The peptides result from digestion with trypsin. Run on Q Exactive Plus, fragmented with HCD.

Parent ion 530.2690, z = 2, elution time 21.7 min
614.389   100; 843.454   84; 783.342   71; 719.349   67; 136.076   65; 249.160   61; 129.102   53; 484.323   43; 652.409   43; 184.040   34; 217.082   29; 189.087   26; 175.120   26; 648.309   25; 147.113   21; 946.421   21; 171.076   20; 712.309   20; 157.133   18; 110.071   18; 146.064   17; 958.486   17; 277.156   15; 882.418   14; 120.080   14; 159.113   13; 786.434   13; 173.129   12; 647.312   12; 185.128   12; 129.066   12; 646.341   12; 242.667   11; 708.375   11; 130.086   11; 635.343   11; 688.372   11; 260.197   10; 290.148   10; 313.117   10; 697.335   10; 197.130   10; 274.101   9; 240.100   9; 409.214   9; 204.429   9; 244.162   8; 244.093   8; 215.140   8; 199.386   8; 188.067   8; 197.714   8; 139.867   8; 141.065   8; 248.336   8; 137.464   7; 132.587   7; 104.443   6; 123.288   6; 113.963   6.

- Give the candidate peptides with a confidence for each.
  1. TDGGDPSGLLK | high, 99%

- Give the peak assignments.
  147.113 [y1], 260.197 [y2], 614.389 [y6], 786.434 [y8], 843.454 [y9], 958.486 [y10], 217.082 [b2], 274.101 [b3], 129.102 [y1-H2O], 130.086 [y1-NH3], 313.117 [b4-H2O], 189.087 [a2]

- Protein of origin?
  5-aminolevulinate synthase, non-specific, mitochondrial (ALAS1, P13196), residues 158 to 168.

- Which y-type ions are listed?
  y1, y2, y6, y8, y9 and y10.